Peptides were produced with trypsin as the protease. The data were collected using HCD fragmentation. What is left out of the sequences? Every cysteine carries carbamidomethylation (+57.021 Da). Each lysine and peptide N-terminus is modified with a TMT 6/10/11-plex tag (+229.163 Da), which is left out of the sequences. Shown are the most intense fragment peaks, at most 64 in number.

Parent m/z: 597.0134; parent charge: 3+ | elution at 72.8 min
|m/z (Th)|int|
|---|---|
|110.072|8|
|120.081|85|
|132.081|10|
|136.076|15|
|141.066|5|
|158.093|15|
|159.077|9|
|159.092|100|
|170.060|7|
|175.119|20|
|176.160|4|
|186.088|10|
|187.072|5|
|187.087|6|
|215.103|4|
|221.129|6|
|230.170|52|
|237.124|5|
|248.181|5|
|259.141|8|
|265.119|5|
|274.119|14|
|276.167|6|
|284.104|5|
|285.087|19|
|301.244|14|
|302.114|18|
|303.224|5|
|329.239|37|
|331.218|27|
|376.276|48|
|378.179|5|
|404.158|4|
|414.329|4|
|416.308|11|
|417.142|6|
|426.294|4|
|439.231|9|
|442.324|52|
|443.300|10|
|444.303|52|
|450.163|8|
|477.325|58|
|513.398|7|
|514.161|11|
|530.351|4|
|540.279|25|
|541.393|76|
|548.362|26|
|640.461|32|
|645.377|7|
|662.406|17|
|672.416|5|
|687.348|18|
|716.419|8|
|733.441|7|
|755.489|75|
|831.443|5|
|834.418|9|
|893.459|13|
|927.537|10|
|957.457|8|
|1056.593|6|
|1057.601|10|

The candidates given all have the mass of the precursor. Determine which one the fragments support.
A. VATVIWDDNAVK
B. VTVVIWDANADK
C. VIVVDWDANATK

Which one? C, VIVVDWDANATK. Matching the b and y ions to the spectrum gives 2 for A, 2 for B and 11 for C.

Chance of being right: 99%
Ion assignments:
m/z 158.093: int. AN-CO
m/z 159.077: int. DA-CO
m/z 159.092: immonium W
m/z 186.088: int. AN
m/z 187.072: int. DA
m/z 215.103: int. VD
m/z 230.170: whole tag
m/z 274.119: int. DW-CO
m/z 301.244: a1
m/z 302.114: int. DW
m/z 329.239: b1
m/z 376.276: y1
m/z 414.329: a2
m/z 417.142: int. DWD
m/z 442.324: b2
m/z 477.325: y2
m/z 513.398: a3
m/z 530.351: y3-H2O
m/z 541.393: b3
m/z 548.362: y3
m/z 640.461: b4
m/z 645.377: y4-NH3
m/z 662.406: y4
m/z 716.419: y5-NH3
m/z 733.441: y5
m/z 755.489: b5
m/z 831.443: y6-NH3
m/z 1056.593: b7